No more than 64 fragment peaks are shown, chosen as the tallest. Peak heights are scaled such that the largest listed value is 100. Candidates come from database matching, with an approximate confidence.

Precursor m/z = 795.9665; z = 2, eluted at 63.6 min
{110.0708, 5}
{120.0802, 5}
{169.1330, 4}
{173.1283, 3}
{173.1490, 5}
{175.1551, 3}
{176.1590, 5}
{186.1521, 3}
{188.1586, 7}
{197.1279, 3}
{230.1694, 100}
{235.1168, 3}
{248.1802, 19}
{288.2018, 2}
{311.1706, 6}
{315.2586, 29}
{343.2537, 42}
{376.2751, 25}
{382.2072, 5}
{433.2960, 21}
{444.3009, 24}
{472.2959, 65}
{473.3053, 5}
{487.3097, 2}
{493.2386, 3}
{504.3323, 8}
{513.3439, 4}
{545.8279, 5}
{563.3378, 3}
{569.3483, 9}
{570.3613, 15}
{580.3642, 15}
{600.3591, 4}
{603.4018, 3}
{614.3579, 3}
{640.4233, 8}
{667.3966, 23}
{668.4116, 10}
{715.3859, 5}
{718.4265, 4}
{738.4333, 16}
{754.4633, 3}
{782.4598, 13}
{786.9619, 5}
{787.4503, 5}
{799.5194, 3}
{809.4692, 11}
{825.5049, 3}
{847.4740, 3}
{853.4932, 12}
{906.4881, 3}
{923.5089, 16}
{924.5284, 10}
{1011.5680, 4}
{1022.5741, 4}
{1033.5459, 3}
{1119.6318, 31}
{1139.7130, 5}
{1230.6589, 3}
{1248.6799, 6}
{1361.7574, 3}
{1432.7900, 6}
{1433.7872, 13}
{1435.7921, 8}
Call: (tmt)-LEPVNAASFGK(tmt)
ID confidence: 99%
Modifications: a TMT 6/10/11-plex tag on the N-terminus and a TMT 6/10/11-plex tag on K11 | Chemical formula: C67[13C]8H121N15[15N]2O20 | Bonds covered: 10 of 10 | Measured neutral mass: 1589.918 Da
Interpreted peaks:
cleaved tag	230.1694
b2	472.2959
b1	343.2537
y9	1119.6318
a1	315.2586
y1	376.2751
a2	444.3009
y4	667.3966
y2	433.2960
y5	738.4333
y7	923.5089
y3	580.3642
b5	782.4598
b6	853.4932
y6	809.4692
b4	668.4116
b7	924.5284
b3	569.3483
a4	640.4233
internal-PVN	311.1706
y10	1248.6799
parent-H2O²⁺	786.9619
parent-NH3²⁺	787.4503
internal-PVNA	382.2072
Imm-F	120.0802
internal-PV-CO	169.1330
b8	1011.5680
y8	1022.5741
a5	754.4633
y7-NH3	906.4881
internal-PV	197.1279
a6	825.5049
y10-H2O	1230.6589
y3-NH3	563.3378

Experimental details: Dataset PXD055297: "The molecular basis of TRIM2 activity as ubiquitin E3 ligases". Species listed for the study: Homo sapiens and Mus musculus. Conditions of this sample: method: TMT isobaric labelling, high pH reversed-phase fractionation, nanoLC-MS/MS DDA; fraction: fraction 3. Protease: trypsin. MS/MS fragmentation: HCD.